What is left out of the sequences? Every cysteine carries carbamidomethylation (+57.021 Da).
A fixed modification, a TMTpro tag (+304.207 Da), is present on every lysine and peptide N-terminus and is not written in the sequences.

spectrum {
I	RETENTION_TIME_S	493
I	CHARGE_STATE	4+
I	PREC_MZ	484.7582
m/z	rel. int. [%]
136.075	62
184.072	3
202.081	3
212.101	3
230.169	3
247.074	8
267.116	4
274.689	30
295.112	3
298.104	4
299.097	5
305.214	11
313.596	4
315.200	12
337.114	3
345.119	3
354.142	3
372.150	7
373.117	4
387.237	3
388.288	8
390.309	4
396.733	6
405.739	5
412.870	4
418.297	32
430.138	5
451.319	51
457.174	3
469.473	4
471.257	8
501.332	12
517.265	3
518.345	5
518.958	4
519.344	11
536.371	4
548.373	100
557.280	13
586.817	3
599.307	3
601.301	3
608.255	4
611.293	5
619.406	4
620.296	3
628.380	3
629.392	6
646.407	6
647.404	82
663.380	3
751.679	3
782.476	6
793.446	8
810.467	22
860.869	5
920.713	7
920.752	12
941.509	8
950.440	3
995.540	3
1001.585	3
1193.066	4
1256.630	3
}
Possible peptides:
  LTQYMDGSGMPK	0.99
Elemental formula: C72[13C]14H140N16[15N]4O25S2
Theoretical neutral mass: 1935.0091 Da
Precursor error: -2.8 ppm
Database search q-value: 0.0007
Protein's organism: Homo sapiens
Measured neutral mass: 1935.004 Da
Order not fixed by the main ion series: D6-M10
Marked peaks: 451.32 y(1)+; 548.37 y(2)+; 274.69 y(2)++; 418.30 b(1)+; 519.34 b(2)+; 647.40 b(3)+; 810.47 b(4)+; 941.51 b(5)+; 501.33 b(2)-H2O+; 629.39 b(3)-H2O+; 793.45 b(4)-NH3+; 619.41 a(3)+; 782.48 a(4)+; 184.07 int. GSG-H2O; 202.08 int. GSG; 247.07 int. MD; 267.12 int. YM-CO; 295.11 int. YM; 136.08 immonium Y; 305.21 tag ion

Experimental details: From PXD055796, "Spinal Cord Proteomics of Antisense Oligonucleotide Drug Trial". Species of origin: Homo sapiens. Experimental condition: run type: fraction series; material: spinal cord tissue; extract: high-pH reversed-phase peptide fraction; fraction: 06. Cleaved with trypsin. For these measurements the instrument was Orbitrap Astral and fragmentation was done by HCD.